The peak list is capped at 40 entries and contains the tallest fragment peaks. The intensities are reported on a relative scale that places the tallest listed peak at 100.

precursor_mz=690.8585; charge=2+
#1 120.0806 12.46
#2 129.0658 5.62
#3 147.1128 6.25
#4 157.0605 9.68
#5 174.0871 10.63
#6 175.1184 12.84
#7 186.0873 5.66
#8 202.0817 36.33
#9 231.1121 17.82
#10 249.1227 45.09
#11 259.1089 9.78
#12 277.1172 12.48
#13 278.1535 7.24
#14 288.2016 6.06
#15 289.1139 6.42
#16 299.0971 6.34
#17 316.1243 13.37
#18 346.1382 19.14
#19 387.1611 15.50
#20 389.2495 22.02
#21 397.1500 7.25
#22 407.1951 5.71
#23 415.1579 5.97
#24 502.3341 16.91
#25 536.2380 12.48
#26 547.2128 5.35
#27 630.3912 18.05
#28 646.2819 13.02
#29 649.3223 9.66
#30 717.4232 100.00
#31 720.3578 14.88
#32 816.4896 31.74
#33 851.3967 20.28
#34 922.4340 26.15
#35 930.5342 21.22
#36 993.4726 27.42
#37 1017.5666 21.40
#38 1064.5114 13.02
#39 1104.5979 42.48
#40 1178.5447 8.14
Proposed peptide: EFSSNVSQITLR
Estimated confidence: very strong
PTMs: none; Calculated mass: 1379.7045 Da; Precursor error: -1.5 ppm; Explained intensity: 59%; Bond coverage: 10 of 11; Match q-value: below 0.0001; Precursor neutral mass: 1379.702 Da; Stretches of unproven order: E1-F2
Fragment ions: 175.1184 y1 +R, 288.2016 y2 +L, 389.2495 y3 +T, 502.3341 y4 +I, 630.3912 y5 +Q, 717.4232 y6 +S, 816.4896 y7 +V, 930.5342 y8 +N, 1017.5666 y9 +S, 1104.5979 y10 +S, 277.1172 b2 +EF, 259.1089 b2-H2O, 346.1382 b3-H2O, 547.2128 b5-H2O, 646.2819 b6-H2O, 249.1227 a2, 289.1139 SSN internal, 120.0806 imm. F
Probably co-isolated: NSNAAAMAIEEMK (2+), giving 147.1128 y1, 202.0817 b2, 278.1535 y2, 316.1243 b3, 387.1611 b4, 407.1951 y3, 536.2380 y4, 649.3223 y5, 720.3578 y6, 851.3967 y7, 922.4340 y8, 993.4726 y9, 1064.5114 y10, 1178.5447 y11

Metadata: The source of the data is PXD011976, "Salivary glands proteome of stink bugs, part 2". The biological material was derived from Nezara viridula. Sample conditions: material: salivary glands; sex and stage: mature female; extract: soluble protein extract, trypsin digest. Proteins were digested with trypsin. Instrument used: Q Exactive Plus.